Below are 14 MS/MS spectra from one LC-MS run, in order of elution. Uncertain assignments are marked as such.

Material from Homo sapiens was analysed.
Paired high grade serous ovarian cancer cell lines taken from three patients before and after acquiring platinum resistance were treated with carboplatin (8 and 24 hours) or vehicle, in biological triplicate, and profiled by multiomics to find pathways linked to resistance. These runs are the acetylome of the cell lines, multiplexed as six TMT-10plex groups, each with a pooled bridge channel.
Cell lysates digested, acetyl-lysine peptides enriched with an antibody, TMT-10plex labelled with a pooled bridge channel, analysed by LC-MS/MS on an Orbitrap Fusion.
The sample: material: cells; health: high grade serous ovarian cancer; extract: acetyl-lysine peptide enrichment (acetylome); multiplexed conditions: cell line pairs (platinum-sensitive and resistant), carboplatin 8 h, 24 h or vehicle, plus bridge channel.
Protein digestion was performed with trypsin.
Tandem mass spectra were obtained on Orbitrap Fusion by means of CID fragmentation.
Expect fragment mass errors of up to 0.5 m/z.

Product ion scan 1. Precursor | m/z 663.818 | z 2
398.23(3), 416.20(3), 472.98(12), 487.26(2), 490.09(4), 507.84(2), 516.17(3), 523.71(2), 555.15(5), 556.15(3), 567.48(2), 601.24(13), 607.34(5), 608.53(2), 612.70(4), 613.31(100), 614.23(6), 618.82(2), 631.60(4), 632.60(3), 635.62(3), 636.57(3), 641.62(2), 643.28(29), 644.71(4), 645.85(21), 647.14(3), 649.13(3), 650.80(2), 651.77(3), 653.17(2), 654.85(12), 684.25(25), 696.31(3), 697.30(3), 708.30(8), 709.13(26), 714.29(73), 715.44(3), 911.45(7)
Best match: (ac)-ANSTGK(ac)APPDER
Estimated probability: 0.99
Monoisotopic mass: 1325.6212 Da
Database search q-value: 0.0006
Source protein: AT-rich interactive domain-containing protein 2 (ARID2, Q68CP9)
What each peak is:
398.23(3) "b4-H2O+", 416.20(3) "b4+", 472.98(12) "b5+", 487.26(2) "none", 490.09(4) "none", 507.84(2) "none", 516.17(3) "y4+", 523.71(2) "none", 555.15(5) "none", 556.15(3) "none", 567.48(2) "none", 601.24(13) "none", 607.34(5) "none", 608.53(2) "none", 612.70(4) "none", 613.31(100) "y5+", 614.23(6) "y5+ 13C", 618.82(2) "none", 631.60(4) "none", 632.60(3) "none", 635.62(3) "none", 636.57(3) "none", 641.62(2) "none", 643.28(29) "b6+", 644.71(4) "none", 645.85(21) "none", 647.14(3) "none", 649.13(3) "none", 650.80(2) "none", 651.77(3) "none", 653.17(2) "none", 654.85(12) "precursor-H2O++", 684.25(25) "y6+", 696.31(3) "b7-H2O+", 697.30(3) "b7-NH3+", 708.30(8) "none", 709.13(26) "none", 714.29(73) "b7+", 715.44(3) "b7+ 13C", 911.45(7) "y8+"

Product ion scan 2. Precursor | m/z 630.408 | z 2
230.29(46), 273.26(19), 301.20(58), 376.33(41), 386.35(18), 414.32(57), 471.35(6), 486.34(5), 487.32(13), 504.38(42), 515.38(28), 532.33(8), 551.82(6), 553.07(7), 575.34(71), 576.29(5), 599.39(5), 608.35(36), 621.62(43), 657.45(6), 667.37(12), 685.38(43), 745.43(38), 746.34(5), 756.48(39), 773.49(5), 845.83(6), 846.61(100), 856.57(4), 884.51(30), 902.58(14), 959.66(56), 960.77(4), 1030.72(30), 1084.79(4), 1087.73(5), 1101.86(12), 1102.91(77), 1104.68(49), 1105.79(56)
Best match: (tmt)-AITK(ac)AQK(tmt)
Estimated probability: 0.99
Monoisotopic mass: 1258.8015 Da
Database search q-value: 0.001
Source protein: Histone H2B type 1-B (H2BC3, P33778)
What each peak is:
230.29(46) "none", 273.26(19) "a1+", 301.20(58) "b1+", 376.33(41) "y1+", 386.35(18) "a2+", 414.32(57) "b2+", 471.35(6) "y6-H2O++", 486.34(5) "y2-H2O+", 487.32(13) "a3+ or y2-NH3+", 504.38(42) "y2+", 515.38(28) "b3+", 532.33(8) "none", 551.82(6) "none", 553.07(7) "none", 575.34(71) "y3+", 576.29(5) "y3+ 13C", 599.39(5) "none", 608.35(36) "none", 621.62(43) "precursor-H2O++", 657.45(6) "a4+", 667.37(12) "b4-H2O+", 685.38(43) "b4+", 745.43(38) "y4+", 746.34(5) "y4+ 13C", 756.48(39) "b5+", 773.49(5) "none", 845.83(6) "none", 846.61(100) "y5+", 856.57(4) "a6+", 884.51(30) "b6+", 902.58(14) "none", 959.66(56) "y6+", 960.77(4) "y6+ 13C", 1030.72(30) "none", 1084.79(4) "none", 1087.73(5) "none", 1101.86(12) "none", 1102.91(77) "none", 1104.68(49) "none", 1105.79(56) "none"

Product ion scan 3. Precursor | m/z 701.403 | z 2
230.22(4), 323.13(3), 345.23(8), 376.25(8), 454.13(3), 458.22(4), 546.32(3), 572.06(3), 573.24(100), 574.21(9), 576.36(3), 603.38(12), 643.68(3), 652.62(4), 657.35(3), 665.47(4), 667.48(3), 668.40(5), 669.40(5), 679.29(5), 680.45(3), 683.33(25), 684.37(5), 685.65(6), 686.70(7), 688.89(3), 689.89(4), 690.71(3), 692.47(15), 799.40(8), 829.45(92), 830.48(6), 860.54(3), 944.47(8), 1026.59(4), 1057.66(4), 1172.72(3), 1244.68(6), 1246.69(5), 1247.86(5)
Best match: (tmt)-DIDPEGK(ac)K(tmt)
Estimated probability: 0.99
Monoisotopic mass: 1400.7917 Da
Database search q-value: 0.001
Source protein: DNA-directed RNA polymerases I, II, and III subunit RPABC3 (POLR2H, P52434)
What each peak is:
230.22(4) "none", 323.13(3) "none", 345.23(8) "b1+", 376.25(8) "y1+", 454.13(3) "none", 458.22(4) "b2+", 546.32(3) "y2+", 572.06(3) "none", 573.24(100) "b3+", 574.21(9) "b3+ 13C", 576.36(3) "none", 603.38(12) "y3+", 643.68(3) "none", 652.62(4) "none", 657.35(3) "none", 665.47(4) "none", 667.48(3) "none", 668.40(5) "none", 669.40(5) "none", 679.29(5) "none", 680.45(3) "none", 683.33(25) "none", 684.37(5) "none", 685.65(6) "none", 686.70(7) "none", 688.89(3) "none", 689.89(4) "none", 690.71(3) "none", 692.47(15) "precursor-H2O++", 799.40(8) "b5+", 829.45(92) "y5+", 830.48(6) "y5+ 13C", 860.54(3) "none", 944.47(8) "y6+", 1026.59(4) "b7+", 1057.66(4) "y7+", 1172.72(3) "none", 1244.68(6) "none", 1246.69(5) "none", 1247.86(5) "none"

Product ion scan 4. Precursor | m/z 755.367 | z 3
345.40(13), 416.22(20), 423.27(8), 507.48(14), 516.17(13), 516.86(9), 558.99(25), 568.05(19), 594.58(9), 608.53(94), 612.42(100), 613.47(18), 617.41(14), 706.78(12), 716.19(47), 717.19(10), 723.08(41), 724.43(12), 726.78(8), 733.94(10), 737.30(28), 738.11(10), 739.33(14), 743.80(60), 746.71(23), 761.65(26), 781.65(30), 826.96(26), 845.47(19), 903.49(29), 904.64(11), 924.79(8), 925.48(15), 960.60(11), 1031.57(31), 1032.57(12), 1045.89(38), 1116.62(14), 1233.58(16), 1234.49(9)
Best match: (tmt)-TEQQESDSVQC(cam)MPVAK(ac)R
Estimated probability: 0.99
Monoisotopic mass: 2263.0776 Da
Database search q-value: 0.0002
Source protein: Nucleus accumbens-associated protein 1 (NACC1, Q96RE7)
What each peak is:
345.40(13) "y2+", 416.22(20) "y3+", 423.27(8) "b5++", 507.48(14) "none", 516.17(13) "y8++", 516.86(9) "none", 558.99(25) "b8-H2O++", 568.05(19) "b8++", 594.58(9) "none", 608.53(94) "b9-H2O++", 612.42(100) "y5+", 613.47(18) "y5+ 13C", 617.41(14) "b9++", 706.78(12) "none", 716.19(47) "none", 717.19(10) "none", 723.08(41) "none", 724.43(12) "none", 726.78(8) "none", 733.94(10) "none", 737.30(28) "none", 738.11(10) "none", 739.33(14) "none", 743.80(60) "none", 746.71(23) "none", 761.65(26) "b11++", 781.65(30) "none", 826.96(26) "b12++", 845.47(19) "b5+", 903.49(29) "y7+", 904.64(11) "y7+ 13C", 924.79(8) "none", 925.48(15) "none", 960.60(11) "b15++", 1031.57(31) "y8+", 1032.57(12) "y8+ 13C", 1045.89(38) "b16++", 1116.62(14) "none", 1233.58(16) "b9+", 1234.49(9) "b9+ 13C"

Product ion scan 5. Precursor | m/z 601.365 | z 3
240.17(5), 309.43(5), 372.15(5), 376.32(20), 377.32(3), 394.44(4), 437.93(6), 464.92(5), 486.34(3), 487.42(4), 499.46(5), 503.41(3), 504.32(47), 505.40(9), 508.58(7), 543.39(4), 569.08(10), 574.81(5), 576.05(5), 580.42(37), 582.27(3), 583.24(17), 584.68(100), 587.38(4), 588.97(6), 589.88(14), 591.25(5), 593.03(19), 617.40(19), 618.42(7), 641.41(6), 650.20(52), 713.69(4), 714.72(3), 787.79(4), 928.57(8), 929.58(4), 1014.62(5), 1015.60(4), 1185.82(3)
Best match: (tmt)-LVTEQQSK(ac)IQK(tmt)
Estimated probability: 0.99
Monoisotopic mass: 1801.0715 Da
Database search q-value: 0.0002
Source protein: Histone-lysine N-methyltransferase 2D (KMT2D, O14686)
What each peak is:
240.17(5) "none", 309.43(5) "y3++", 372.15(5) "none", 376.32(20) "y1+", 377.32(3) "y1+ 13C", 394.44(4) "y4++", 437.93(6) "y5++", 464.92(5) "b6++", 486.34(3) "y2-H2O+", 487.42(4) "none", 499.46(5) "b7-H2O++", 503.41(3) "none", 504.32(47) "y2+", 505.40(9) "y2+ 13C", 508.58(7) "b7++", 543.39(4) "b3+", 569.08(10) "none", 574.81(5) "none", 576.05(5) "none", 580.42(37) "none", 582.27(3) "none", 583.24(17) "none", 584.68(100) "none", 587.38(4) "none", 588.97(6) "none", 589.88(14) "none", 591.25(5) "none", 593.03(19) "b8++", 617.40(19) "y3+", 618.42(7) "y3+ 13C", 641.41(6) "none", 650.20(52) "b9++", 713.69(4) "none", 714.72(3) "none", 787.79(4) "none", 928.57(8) "b6+", 929.58(4) "b6+ 13C", 1014.62(5) "none", 1015.60(4) "none", 1185.82(3) "b8+"

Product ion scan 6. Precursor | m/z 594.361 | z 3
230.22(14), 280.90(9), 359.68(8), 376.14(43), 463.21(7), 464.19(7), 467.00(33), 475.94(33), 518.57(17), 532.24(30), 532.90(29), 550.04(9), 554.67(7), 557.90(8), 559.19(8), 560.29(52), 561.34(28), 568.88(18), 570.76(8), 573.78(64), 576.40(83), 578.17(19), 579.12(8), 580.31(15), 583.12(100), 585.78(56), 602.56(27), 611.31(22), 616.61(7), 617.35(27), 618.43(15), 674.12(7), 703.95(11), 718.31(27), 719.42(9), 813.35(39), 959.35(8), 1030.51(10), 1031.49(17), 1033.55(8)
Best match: (tmt)-HNVK(ac)SLITGPSK(tmt)
Estimated probability: 0.99
Monoisotopic mass: 1780.0613 Da
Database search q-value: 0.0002
Source protein: Nuclear receptor corepressor 1 (NCOR1, O75376)
What each peak is:
230.22(14) "none", 280.90(9) "y3++", 359.68(8) "y5++", 376.14(43) "y1+", 463.21(7) "none", 464.19(7) "none", 467.00(33) "none", 475.94(33) "b6++", 518.57(17) "none", 532.24(30) "b7++", 532.90(29) "none", 550.04(9) "none", 554.67(7) "none", 557.90(8) "none", 559.19(8) "none", 560.29(52) "y3+", 561.34(28) "none", 568.88(18) "none", 570.76(8) "none", 573.78(64) "b8-H2O++", 576.40(83) "none", 578.17(19) "none", 579.12(8) "none", 580.31(15) "b3+", 583.12(100) "b8++", 585.78(56) "none", 602.56(27) "none", 611.31(22) "b9++", 616.61(7) "none", 617.35(27) "y4+", 618.43(15) "y4+ 13C", 674.12(7) "none", 703.95(11) "none", 718.31(27) "y5+", 719.42(9) "y5+ 13C", 813.35(39) "none", 959.35(8) "none", 1030.51(10) "none", 1031.49(17) "y8+", 1033.55(8) "none"

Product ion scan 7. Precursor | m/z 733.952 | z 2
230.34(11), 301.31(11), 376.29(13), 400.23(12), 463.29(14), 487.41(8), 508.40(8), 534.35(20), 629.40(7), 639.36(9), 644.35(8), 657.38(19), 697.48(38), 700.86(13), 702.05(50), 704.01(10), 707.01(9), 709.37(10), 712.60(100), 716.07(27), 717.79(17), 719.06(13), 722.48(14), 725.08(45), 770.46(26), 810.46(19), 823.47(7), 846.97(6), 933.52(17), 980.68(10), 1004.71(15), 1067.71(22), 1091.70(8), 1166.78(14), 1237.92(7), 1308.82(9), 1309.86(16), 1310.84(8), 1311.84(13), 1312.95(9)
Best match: (tmt)-AVSK(ac)LYASK(tmt)
Estimated probability: 0.99
Monoisotopic mass: 1465.8910 Da
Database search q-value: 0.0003
Source protein: Charged multivesicular body protein 3 (CHMP3, Q9Y3E7)
What each peak is:
230.34(11) "none", 301.31(11) "b1+", 376.29(13) "y1+", 400.23(12) "b2+", 463.29(14) "y2+", 487.41(8) "b3+", 508.40(8) "none", 534.35(20) "y3+", 629.40(7) "a4+", 639.36(9) "b4-H2O+", 644.35(8) "none", 657.38(19) "b4+", 697.48(38) "y4+", 700.86(13) "none", 702.05(50) "none", 704.01(10) "none", 707.01(9) "none", 709.37(10) "none", 712.60(100) "none", 716.07(27) "none", 717.79(17) "none", 719.06(13) "none", 722.48(14) "none", 725.08(45) "precursor-H2O++", 770.46(26) "b5+", 810.46(19) "y5+", 823.47(7) "none", 846.97(6) "none", 933.52(17) "b6+", 980.68(10) "y6+", 1004.71(15) "b7+", 1067.71(22) "y7+", 1091.70(8) "b8+", 1166.78(14) "y8+", 1237.92(7) "none", 1308.82(9) "none", 1309.86(16) "none", 1310.84(8) "none", 1311.84(13) "none", 1312.95(9) "none"

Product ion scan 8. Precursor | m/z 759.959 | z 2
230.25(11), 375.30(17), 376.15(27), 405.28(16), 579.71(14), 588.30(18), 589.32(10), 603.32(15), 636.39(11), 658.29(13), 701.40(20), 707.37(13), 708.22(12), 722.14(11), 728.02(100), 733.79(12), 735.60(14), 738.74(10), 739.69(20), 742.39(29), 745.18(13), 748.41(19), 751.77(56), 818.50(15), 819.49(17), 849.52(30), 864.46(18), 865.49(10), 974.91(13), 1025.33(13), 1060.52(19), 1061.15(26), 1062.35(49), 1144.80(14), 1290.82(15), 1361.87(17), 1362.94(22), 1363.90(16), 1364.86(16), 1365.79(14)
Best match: (tmt)-MNLIQSLNK(tmt)
Estimated probability: 0.95
Monoisotopic mass: 1517.9005 Da
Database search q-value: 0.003
Source protein: Zinc finger protein 618 (ZNF618, Q5T7W0)
What each peak is:
230.25(11) "none", 375.30(17) "none", 376.15(27) "y1+", 405.28(16) "none", 579.71(14) "none", 588.30(18) "b3+", 589.32(10) "none", 603.32(15) "y3+", 636.39(11) "none", 658.29(13) "none", 701.40(20) "b4+", 707.37(13) "none", 708.22(12) "none", 722.14(11) "none", 728.02(100) "none", 733.79(12) "none", 735.60(14) "none", 738.74(10) "none", 739.69(20) "none", 742.39(29) "none", 745.18(13) "none", 748.41(19) "none", 751.77(56) "precursor-NH3++", 818.50(15) "y5+", 819.49(17) "none", 849.52(30) "none", 864.46(18) "none", 865.49(10) "none", 974.91(13) "none", 1025.33(13) "none", 1060.52(19) "none", 1061.15(26) "none", 1062.35(49) "none", 1144.80(14) "none", 1290.82(15) "none", 1361.87(17) "none", 1362.94(22) "none", 1363.90(16) "none", 1364.86(16) "none", 1365.79(14) "none"

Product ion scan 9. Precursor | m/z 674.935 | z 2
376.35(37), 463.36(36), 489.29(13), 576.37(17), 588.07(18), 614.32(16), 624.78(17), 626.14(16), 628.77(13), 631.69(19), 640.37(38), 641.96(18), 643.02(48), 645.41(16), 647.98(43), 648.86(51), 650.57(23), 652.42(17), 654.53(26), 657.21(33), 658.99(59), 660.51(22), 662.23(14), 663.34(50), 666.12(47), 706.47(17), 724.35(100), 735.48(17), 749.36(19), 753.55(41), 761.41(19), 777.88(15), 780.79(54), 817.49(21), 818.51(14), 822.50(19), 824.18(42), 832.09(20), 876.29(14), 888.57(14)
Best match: (tmt)-DGIVFVLK(tmt)
Estimated probability: 0.70
Alternatives: none of these - 0.30
What each peak is:
376.35(37) "y1+", 463.36(36) "none", 489.29(13) "y2+", 576.37(17) "none", 588.07(18) "none", 614.32(16) "b4+", 624.78(17) "none", 626.14(16) "none", 628.77(13) "none", 631.69(19) "none", 640.37(38) "none", 641.96(18) "none", 643.02(48) "none", 645.41(16) "none", 647.98(43) "none", 648.86(51) "none", 650.57(23) "none", 652.42(17) "none", 654.53(26) "none", 657.21(33) "none", 658.99(59) "none", 660.51(22) "none", 662.23(14) "none", 663.34(50) "none", 666.12(47) "precursor-H2O++", 706.47(17) "none", 724.35(100) "none", 735.48(17) "y4+", 749.36(19) "none", 753.55(41) "none", 761.41(19) "b5+", 777.88(15) "none", 780.79(54) "none", 817.49(21) "y5-NH3+", 818.51(14) "y5-NH3+ 13C", 822.50(19) "none", 824.18(42) "none", 832.09(20) "none", 876.29(14) "none", 888.57(14) "none"

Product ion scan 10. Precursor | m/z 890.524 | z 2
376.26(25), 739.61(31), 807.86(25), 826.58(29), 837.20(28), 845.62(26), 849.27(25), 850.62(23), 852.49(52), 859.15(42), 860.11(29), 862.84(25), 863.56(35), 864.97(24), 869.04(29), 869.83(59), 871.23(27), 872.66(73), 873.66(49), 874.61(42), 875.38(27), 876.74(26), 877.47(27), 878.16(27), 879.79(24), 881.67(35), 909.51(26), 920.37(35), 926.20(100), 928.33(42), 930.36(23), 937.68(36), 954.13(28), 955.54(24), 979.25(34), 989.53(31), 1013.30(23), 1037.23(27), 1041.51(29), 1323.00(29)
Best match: (tmt)-IDWNK(ac)ILSYK(tmt)
Estimated probability: 0.90
Monoisotopic mass: 1779.0337 Da
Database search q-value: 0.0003
What each peak is:
376.26(25) "y1+", 739.61(31) "y4+", 807.86(25) "none", 826.58(29) "none", 837.20(28) "none", 845.62(26) "none", 849.27(25) "none", 850.62(23) "none", 852.49(52) "y5+", 859.15(42) "none", 860.11(29) "none", 862.84(25) "none", 863.56(35) "none", 864.97(24) "none", 869.04(29) "none", 869.83(59) "none", 871.23(27) "none", 872.66(73) "none", 873.66(49) "none", 874.61(42) "none", 875.38(27) "none", 876.74(26) "none", 877.47(27) "none", 878.16(27) "none", 879.79(24) "none", 881.67(35) "precursor-H2O++", 909.51(26) "none", 920.37(35) "none", 926.20(100) "none", 928.33(42) "b5+", 930.36(23) "none", 937.68(36) "none", 954.13(28) "none", 955.54(24) "none", 979.25(34) "none", 989.53(31) "none", 1013.30(23) "none", 1037.23(27) "none", 1041.51(29) "b6+", 1323.00(29) "none"

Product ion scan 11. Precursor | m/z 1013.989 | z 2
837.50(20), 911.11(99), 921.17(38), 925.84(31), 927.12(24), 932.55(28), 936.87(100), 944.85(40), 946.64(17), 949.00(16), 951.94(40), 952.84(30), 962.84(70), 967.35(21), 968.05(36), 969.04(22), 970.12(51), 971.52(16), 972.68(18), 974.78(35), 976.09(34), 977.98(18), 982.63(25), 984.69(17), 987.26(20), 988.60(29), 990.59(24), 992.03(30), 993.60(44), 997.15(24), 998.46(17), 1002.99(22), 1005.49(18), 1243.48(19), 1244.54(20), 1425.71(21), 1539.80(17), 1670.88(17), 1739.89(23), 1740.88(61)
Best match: (tmt)-QMGYQC(cam)FVSFFDLR
Estimated probability: 0.90
Monoisotopic mass: 2025.9644 Da
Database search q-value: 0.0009
Source protein: Eukaryotic translation initiation factor 3 subunit I (EIF3I, Q13347)
What each peak is:
837.50(20) "b5+", 911.11(99) "none", 921.17(38) "none", 925.84(31) "none", 927.12(24) "none", 932.55(28) "none", 936.87(100) "none", 944.85(40) "none", 946.64(17) "none", 949.00(16) "none", 951.94(40) "none", 952.84(30) "none", 962.84(70) "none", 967.35(21) "none", 968.05(36) "none", 969.04(22) "none", 970.12(51) "none", 971.52(16) "none", 972.68(18) "none", 974.78(35) "none", 976.09(34) "none", 977.98(18) "none", 982.63(25) "none", 984.69(17) "none", 987.26(20) "none", 988.60(29) "none", 990.59(24) "none", 992.03(30) "none", 993.60(44) "none", 997.15(24) "none", 998.46(17) "none", 1002.99(22) "none", 1005.49(18) "none", 1243.48(19) "b8+", 1244.54(20) "none", 1425.71(21) "none", 1539.80(17) "none", 1670.88(17) "none", 1739.89(23) "b12+", 1740.88(61) "none"

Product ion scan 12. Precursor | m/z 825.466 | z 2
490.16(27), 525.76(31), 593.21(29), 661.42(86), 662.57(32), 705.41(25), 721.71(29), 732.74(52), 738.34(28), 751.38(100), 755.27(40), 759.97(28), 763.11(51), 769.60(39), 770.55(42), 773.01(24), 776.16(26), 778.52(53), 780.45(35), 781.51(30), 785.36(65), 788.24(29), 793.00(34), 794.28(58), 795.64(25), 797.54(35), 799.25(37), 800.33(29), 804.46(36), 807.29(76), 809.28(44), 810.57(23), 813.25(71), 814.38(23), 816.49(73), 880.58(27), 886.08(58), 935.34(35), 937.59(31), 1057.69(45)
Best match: (tmt)-SFEGMVVAALLAGR
Estimated probability: 0.60
Alternatives: none of these - 0.40
What each peak is:
490.16(27) "none", 525.76(31) "none", 593.21(29) "b3+", 661.42(86) "none", 662.57(32) "none", 705.41(25) "none", 721.71(29) "none", 732.74(52) "none", 738.34(28) "none", 751.38(100) "none", 755.27(40) "none", 759.97(28) "none", 763.11(51) "none", 769.60(39) "none", 770.55(42) "y8+", 773.01(24) "none", 776.16(26) "none", 778.52(53) "none", 780.45(35) "none", 781.51(30) "none", 785.36(65) "none", 788.24(29) "none", 793.00(34) "none", 794.28(58) "none", 795.64(25) "none", 797.54(35) "none", 799.25(37) "none", 800.33(29) "none", 804.46(36) "none", 807.29(76) "none", 809.28(44) "none", 810.57(23) "none", 813.25(71) "none", 814.38(23) "none", 816.49(73) "precursor-H2O++", 880.58(27) "b6+", 886.08(58) "none", 935.34(35) "none", 937.59(31) "none", 1057.69(45) "y11+"

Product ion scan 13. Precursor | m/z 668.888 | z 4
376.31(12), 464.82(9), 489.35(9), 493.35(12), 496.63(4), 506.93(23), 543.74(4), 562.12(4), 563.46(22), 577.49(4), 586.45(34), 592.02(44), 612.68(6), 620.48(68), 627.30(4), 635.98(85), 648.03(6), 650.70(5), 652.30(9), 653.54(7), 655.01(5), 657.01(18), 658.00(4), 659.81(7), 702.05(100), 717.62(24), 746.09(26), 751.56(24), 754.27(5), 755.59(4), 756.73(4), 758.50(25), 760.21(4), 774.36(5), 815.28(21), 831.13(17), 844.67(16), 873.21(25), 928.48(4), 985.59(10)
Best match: (tmt)-TAATAGIIGWVYGGIPAFIHAK(tmt)
Estimated probability: 0.99
Monoisotopic mass: 2671.5256 Da
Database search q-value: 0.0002
Source protein: Complex I assembly factor TIMMDC1, mitochondrial (TIMMDC1, Q9NPL8)
What each peak is:
376.31(12) "y1+", 464.82(9) "b8++", 489.35(9) "none", 493.35(12) "b9++", 496.63(4) "none", 506.93(23) "y7++", 543.74(4) "none", 562.12(4) "none", 563.46(22) "y8++ or y13+++", 577.49(4) "none", 586.45(34) "b10++", 592.02(44) "y9++", 612.68(6) "none", 620.48(68) "y10++ or y15+++", 627.30(4) "none", 635.98(85) "b11++", 648.03(6) "none", 650.70(5) "none", 652.30(9) "none", 653.54(7) "none", 655.01(5) "none", 657.01(18) "none", 658.00(4) "none", 659.81(7) "none", 702.05(100) "y11++", 717.62(24) "b12++", 746.09(26) "b13++", 751.56(24) "y12++", 754.27(5) "none", 755.59(4) "none", 756.73(4) "none", 758.50(25) "none", 760.21(4) "none", 774.36(5) "b14++", 815.28(21) "b7+", 831.13(17) "b15++", 844.67(16) "y5+ or y13++", 873.21(25) "y14++", 928.48(4) "b8+", 985.59(10) "b9+"

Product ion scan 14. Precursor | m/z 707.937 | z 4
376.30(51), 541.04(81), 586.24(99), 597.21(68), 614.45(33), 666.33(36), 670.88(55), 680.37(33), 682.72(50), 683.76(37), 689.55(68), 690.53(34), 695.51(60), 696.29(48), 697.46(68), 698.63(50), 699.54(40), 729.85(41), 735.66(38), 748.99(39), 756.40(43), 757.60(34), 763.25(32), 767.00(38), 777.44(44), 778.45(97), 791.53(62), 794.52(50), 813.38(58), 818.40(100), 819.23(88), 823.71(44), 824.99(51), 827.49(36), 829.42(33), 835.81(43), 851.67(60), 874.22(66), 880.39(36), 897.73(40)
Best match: (tmt)-TTGPVGAPGLLPLDQLSLIK(ac)PIK(tmt)
Estimated probability: 0.90
Monoisotopic mass: 2827.7192 Da
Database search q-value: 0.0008
Source protein: Transcriptional-regulating factor 1 (TRERF1, Q96PN7)
What each peak is:
376.30(51) "y1+", 541.04(81) "none", 586.24(99) "b4+ or y3+", 597.21(68) "b11++", 614.45(33) "none", 666.33(36) "none", 670.88(55) "none", 680.37(33) "none", 682.72(50) "none", 683.76(37) "none", 689.55(68) "none", 690.53(34) "none", 695.51(60) "none", 696.29(48) "none", 697.46(68) "none", 698.63(50) "none", 699.54(40) "none", 729.85(41) "none", 735.66(38) "none", 748.99(39) "none", 756.40(43) "y4+", 757.60(34) "none", 763.25(32) "none", 767.00(38) "none", 777.44(44) "none", 778.45(97) "none", 791.53(62) "none", 794.52(50) "none", 813.38(58) "b7+", 818.40(100) "y12++", 819.23(88) "none", 823.71(44) "none", 824.99(51) "none", 827.49(36) "none", 829.42(33) "none", 835.81(43) "none", 851.67(60) "none", 874.22(66) "none", 880.39(36) "b16++", 897.73(40) "none"